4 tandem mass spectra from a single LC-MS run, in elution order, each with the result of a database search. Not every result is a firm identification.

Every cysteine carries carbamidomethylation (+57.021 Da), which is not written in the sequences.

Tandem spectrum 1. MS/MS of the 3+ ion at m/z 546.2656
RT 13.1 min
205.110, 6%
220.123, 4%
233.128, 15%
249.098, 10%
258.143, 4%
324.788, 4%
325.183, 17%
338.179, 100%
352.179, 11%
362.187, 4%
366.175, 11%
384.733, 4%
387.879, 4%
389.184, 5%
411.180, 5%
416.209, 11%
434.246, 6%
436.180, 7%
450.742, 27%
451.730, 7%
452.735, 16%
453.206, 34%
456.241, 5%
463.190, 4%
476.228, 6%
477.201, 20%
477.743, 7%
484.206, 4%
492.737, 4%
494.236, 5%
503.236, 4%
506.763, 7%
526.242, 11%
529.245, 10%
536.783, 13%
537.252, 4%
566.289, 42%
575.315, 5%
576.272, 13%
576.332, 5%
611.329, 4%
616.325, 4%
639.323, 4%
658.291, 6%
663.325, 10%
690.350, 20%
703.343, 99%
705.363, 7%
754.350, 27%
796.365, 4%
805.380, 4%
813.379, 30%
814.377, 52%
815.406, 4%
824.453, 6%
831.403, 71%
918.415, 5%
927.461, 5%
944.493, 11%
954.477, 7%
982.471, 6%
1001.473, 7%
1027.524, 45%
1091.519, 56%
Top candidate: none found

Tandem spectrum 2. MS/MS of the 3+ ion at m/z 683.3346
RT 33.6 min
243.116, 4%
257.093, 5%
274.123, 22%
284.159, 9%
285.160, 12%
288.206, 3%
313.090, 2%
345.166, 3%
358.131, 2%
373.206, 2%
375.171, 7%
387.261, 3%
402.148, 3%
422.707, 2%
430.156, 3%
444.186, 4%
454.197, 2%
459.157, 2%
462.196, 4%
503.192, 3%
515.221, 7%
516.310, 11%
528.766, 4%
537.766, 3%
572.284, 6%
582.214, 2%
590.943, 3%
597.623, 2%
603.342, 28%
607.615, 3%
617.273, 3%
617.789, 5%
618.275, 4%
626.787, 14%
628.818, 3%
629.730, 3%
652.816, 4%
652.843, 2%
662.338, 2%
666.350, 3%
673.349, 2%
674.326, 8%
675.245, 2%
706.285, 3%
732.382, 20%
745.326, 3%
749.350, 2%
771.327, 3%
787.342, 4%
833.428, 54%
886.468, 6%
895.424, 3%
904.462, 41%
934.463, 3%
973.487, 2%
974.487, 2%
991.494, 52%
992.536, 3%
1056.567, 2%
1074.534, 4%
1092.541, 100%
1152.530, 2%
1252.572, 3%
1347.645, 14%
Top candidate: no peptide assigned

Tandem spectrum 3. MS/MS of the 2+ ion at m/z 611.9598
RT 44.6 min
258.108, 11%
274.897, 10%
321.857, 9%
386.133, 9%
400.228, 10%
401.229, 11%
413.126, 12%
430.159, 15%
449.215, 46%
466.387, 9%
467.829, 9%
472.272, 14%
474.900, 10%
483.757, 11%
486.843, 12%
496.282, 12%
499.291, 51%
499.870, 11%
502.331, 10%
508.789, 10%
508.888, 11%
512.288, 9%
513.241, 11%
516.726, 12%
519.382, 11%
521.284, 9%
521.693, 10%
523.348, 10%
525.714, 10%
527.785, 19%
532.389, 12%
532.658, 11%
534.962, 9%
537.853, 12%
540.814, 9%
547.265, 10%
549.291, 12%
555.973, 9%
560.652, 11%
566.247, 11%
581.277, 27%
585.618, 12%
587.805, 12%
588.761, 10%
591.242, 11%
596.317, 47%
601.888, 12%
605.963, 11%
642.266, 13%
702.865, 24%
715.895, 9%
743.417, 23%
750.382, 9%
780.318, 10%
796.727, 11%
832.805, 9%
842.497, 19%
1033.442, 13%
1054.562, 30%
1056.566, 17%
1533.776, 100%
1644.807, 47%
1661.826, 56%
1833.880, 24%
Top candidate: unidentified

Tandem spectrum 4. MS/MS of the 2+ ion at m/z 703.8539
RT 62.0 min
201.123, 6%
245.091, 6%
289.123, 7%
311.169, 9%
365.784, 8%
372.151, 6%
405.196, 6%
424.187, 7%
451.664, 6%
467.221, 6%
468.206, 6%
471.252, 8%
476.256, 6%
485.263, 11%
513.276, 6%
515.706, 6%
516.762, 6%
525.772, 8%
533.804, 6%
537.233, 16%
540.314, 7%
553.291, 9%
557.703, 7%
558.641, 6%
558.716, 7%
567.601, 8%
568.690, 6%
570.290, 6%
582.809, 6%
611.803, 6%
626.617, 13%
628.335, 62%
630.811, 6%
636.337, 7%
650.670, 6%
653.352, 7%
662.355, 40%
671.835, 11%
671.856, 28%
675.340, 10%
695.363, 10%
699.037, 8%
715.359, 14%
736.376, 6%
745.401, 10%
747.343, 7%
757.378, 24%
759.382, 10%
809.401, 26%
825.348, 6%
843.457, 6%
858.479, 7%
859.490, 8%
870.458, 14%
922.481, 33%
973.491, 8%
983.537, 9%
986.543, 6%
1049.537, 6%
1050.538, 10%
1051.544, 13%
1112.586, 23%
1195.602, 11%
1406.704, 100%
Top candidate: FM[+15.9949]ELLEPLNER (highly likely, 85%) / other (less likely, 15%)
Bonds covered: 5 of 10
Identified fragments: 628.34 (y5); 757.38 (y6); 1112.59 (y9); 537.23 (b4); 715.36 (b6-CH4SO); 870.46 (y7); 983.54 (y8); 513.28 (y4-H2O)

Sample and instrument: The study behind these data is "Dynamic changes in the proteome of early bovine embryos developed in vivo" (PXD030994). The sample derives from Bos taurus. The study follows proteome changes across preimplantation development of bovine embryos produced in vivo in superovulated, inseminated donor cows. Pools of embryos at successive stages (8-12 cell, morula, compact morula, blastocyst in these runs) were compared by label-free spectral counting, with pairwise comparisons between consecutive stages. Embryo pools lysed, reduced, alkylated and Trypsin/LysC digested with PreOmics iST kit; one embryo-equivalent (~300 ng) on Aurora C18 nanoLC column, 120 min gradient, timsTOF Pro DDA-PASEF; spectral counting quantification. Digestion: trypsin. Run on timsTOF Pro.